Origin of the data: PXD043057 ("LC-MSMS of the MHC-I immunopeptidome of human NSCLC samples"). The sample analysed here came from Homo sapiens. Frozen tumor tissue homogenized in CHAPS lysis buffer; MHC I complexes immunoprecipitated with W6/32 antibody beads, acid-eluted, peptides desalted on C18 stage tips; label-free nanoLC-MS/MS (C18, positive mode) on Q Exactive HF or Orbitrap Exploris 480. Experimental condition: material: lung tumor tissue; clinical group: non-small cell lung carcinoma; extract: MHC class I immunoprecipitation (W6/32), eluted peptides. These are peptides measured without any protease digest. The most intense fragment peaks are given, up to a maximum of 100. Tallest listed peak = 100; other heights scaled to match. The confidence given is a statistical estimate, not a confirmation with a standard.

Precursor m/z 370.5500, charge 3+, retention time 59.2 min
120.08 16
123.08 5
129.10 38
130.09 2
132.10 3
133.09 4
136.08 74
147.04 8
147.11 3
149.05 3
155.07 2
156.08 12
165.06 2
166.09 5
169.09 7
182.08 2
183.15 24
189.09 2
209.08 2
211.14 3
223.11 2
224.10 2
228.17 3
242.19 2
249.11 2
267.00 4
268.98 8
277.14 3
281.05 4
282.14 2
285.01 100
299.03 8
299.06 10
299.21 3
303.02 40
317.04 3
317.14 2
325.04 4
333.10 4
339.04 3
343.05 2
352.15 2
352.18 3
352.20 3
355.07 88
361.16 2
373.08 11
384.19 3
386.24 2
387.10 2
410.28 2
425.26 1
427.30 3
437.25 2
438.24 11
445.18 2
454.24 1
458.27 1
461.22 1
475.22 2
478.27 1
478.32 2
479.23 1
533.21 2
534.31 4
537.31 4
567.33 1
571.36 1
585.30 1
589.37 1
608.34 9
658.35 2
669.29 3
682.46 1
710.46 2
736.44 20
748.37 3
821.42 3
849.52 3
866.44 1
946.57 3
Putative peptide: YPIKAVKSGF
Confidence: firm, 99%
Theoretical neutral mass: 1108.6281 Da
Share of listed intensity explained: 25%
Bond coverage: 8 of 9
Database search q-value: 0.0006
Source protein: 1-phosphatidylinositol 4,5-bisphosphate phosphodiesterase gamma-2 (PLCG2, P16885)
Residues the ladder does not order: K7-S8
Annotated peaks: 120.08 immonium F | 136.08 immonium Y | 166.09 y(1) | 223.11 y(2) | 299.21 int KAV | 386.24 int AVKS | 410.28 int PIKA | 425.26 y(8)(2+) | 427.30 int KAVK | 438.24 y(4) | 537.31 y(5) | 608.34 y(6) | 736.44 y(7) | 849.52 y(8) | 946.57 y(9)